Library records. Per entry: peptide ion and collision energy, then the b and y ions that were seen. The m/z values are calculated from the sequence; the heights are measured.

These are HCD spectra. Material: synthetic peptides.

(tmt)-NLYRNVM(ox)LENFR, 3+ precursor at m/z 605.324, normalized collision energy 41
175.119;100% "y1+"
322.187;10% "y2+"
344.213;29% "b1+"
388.734;19% "b4++"
436.230;29% "y3+"
445.756;16% "b5++"
457.297;53% "b2+"
495.290;21% "b6++"
565.273;20% "y4+"
568.808;7% "b7++"
620.361;35% "b3+"
678.357;30% "y5+"
689.871;4% "b9++"

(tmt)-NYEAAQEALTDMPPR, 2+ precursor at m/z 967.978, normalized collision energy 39
175.119;10% "y1+"
272.172;5% "y2+"
344.213;25% "b1+"
369.224;29% "y3+"
500.265;100% "y4+"
507.276;13% "b2+"
636.319;30% "b3+"
707.356;20% "b4+"
716.340;3% "y6+"
778.393;17% "b5+"
900.461;9% "y8+"
906.452;13% "b6+"
1029.503;3% "y9+"
1035.495;12% "b7+"
1106.532;7% "b8+"
1157.562;5% "y10+"
1219.616;4% "b9+"
1228.599;5% "y11+"
1299.636;7% "y12+"
1320.663;3% "b10+"
1428.679;5% "y13+"
1435.690;8% "b11+"
1591.742;4% "y14+"

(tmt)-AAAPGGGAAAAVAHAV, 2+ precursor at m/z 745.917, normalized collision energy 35
189.123;2% "y2+"
301.207;24% "b1+"
326.182;100% "y3+"
372.244;50% "b2+"
397.219;37% "y4+"
443.282;96% "b3+"
496.288;9% "y5+"
540.334;2% "b4+"
567.325;4% "y6+"
597.356;4% "b5+"
638.362;11% "y7+"
651.859;30% "b14++"
654.377;4% "b6+"
687.378;22% "b15++"
711.399;17% "b7+"
782.436;22% "b8+"
853.473;22% "b9+"
924.510;30% "b10+"
995.547;50% "b11+"
1048.553;9% "y13+"
1094.616;41% "b12+"
1165.653;65% "b13+"

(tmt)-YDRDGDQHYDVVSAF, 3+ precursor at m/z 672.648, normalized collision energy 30
166.086;36% "y1+"
237.123;19% "y2+"
324.155;5% "y3+"
390.198;2% "b4++"
423.224;2% "y4+"
476.222;14% "b6++"
508.260;5% "b2+"
540.251;8% "b7++"
608.781;22% "b8++"
690.312;9% "b9++"
747.826;100% "b10++"
797.360;61% "b11++"
846.894;28% "b12++"
890.410;9% "b13++"
925.929;5% "b14++"
951.437;3% "b6+"

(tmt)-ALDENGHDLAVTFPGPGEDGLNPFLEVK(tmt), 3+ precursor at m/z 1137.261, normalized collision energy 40
301.207;4% "b1+"
376.276;18% "y1+"
414.291;4% "b2+"
475.344;14% "y2+"
483.746;10% "b7++"
529.318;18% "b3+"
541.259;100% "b8++"
597.801;25% "b9++"
604.387;12% "y3+"
633.320;17% "b10++"
658.361;8% "b4+"
682.854;2% "b11++"
717.471;9% "y4+"
772.404;11% "b5+"
829.425;23% "b6+"
864.539;4% "y5+"
899.483;2% "y15++"
961.592;29% "y6+"
966.484;5% "b7+"
1075.635;6% "y7+"
1081.511;19% "b8+"
1194.595;8% "b9+"
1245.740;4% "y9+"
1265.632;8% "b10+"
1360.767;2% "y10+"
1364.701;3% "b11+"
1465.748;1% "b12+"
1643.884;1% "y13+"
1797.958;2% "y15+"

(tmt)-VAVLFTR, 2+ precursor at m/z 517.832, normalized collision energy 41
175.119;67% "y1+"
276.167;9% "y2+"
329.239;28% "b1+"
400.276;54% "b2+"
423.235;8% "y3+"
499.344;100% "b3+"
536.319;9% "y4+"
612.428;77% "b4+"
635.388;9% "y5+"
706.425;34% "y6+"
759.497;16% "b5+"

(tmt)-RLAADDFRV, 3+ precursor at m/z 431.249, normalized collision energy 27
118.086;1% "y1+"
193.639;2% "b1++"
378.732;13% "b5++"
421.256;33% "y3+"
436.245;100% "b6++"
509.780;4% "b7++"
536.283;6% "y4+"
651.310;4% "y5+"
722.347;2% "y6+"

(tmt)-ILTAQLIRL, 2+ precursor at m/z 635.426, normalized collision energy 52
132.102;2% "y1+"
288.203;29% "y2+"
343.254;100% "b1+"
401.287;14% "y3+"
456.338;68% "b2+"
514.371;6% "y4+"
557.386;80% "b3+"
628.423;53% "b4+"
642.430;1% "y5+"
713.467;4% "y6+"
756.482;36% "b5+"
814.515;14% "y7+"
869.566;2% "b6+"
927.599;7% "y8+"